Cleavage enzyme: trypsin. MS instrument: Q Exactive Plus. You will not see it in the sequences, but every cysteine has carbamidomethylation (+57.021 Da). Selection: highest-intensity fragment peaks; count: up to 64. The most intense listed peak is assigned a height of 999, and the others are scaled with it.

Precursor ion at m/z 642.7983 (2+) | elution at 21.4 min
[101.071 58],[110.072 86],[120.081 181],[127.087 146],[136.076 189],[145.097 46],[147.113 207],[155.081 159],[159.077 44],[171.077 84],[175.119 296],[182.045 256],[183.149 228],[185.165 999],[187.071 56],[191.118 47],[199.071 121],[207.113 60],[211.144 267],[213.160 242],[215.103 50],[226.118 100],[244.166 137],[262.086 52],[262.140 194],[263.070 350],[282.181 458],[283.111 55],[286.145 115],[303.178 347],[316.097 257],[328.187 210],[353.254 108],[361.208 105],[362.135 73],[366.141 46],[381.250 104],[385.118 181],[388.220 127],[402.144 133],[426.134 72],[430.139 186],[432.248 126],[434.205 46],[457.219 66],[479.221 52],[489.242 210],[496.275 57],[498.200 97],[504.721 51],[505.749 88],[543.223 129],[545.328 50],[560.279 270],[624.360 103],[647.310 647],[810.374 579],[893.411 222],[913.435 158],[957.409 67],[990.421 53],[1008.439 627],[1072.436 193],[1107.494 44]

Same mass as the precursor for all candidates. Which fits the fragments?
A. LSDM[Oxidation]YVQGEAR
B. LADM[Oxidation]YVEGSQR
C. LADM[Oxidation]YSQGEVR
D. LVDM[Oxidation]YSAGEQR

D

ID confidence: confident
Peaks accounted for: imm. Q at 101.071; imm. Y at 136.076; y1 at 175.119; a2 at 185.165; b2 at 213.160; y2 at 303.178; b3 at 328.187; internal VDM[Oxidation] at 362.135; internal DM[Oxidation]Y at 426.134; y4 at 489.242; y5 at 560.279; y6 at 647.310; y7 at 810.374; y8-CH4SO at 893.411; y8 at 957.409; y9-CH4SO at 1008.439; y9 at 1072.436